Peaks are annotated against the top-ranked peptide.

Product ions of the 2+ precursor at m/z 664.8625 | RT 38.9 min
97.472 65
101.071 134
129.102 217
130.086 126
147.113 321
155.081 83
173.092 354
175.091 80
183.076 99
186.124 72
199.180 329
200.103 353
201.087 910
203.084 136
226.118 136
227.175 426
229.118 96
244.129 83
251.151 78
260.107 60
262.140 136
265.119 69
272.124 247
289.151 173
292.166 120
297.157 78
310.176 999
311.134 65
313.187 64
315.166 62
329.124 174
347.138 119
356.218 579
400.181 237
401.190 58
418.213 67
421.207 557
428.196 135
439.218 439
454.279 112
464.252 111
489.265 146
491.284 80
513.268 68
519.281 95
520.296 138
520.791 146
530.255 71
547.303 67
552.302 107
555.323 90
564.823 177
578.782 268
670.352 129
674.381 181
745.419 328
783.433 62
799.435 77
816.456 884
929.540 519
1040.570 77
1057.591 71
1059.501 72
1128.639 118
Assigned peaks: 147.113 (y1 +K) | 262.140 (y2 +D) | 489.265 (y4 +NL) | 674.381 (y5 +K(cam)) | 745.419 (y6 +A) | 816.456 (y7 +A) | 929.540 (y8 +I) | 1057.591 (y9 +Q) | 1128.639 (y10 +A) | 564.823 (y10(2+)) | 201.087 (b2 +AE) | 272.124 (b3 +A) | 400.181 (b4 +Q) | 513.268 (b5 +I) | 129.102 (y1-18) | 130.086 (y1-17) | 799.435 (y7-17) | 1040.570 (y9-17) | 520.296 (y9-18(2+)) | 520.791 (y9-17(2+)) | 183.076 (b2-18) | 173.092 (a2) | 244.129 (a3) | 200.103 (int(AQ)) | 229.118 (int(LD)) | 313.187 (int(AQI)) | 101.071 (Q immonium)
Best candidate: AEAQIAAK(cam)NLDK
Assignment confidence: likely, 75%
Precursor neutral mass: 1327.710 Da

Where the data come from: Organism(s): Mus musculus. Experimental condition: genotype: wild type. Protease for the digest: trypsin. The measurements used Q Exactive Plus as the mass spectrometer and HCD for fragmentation.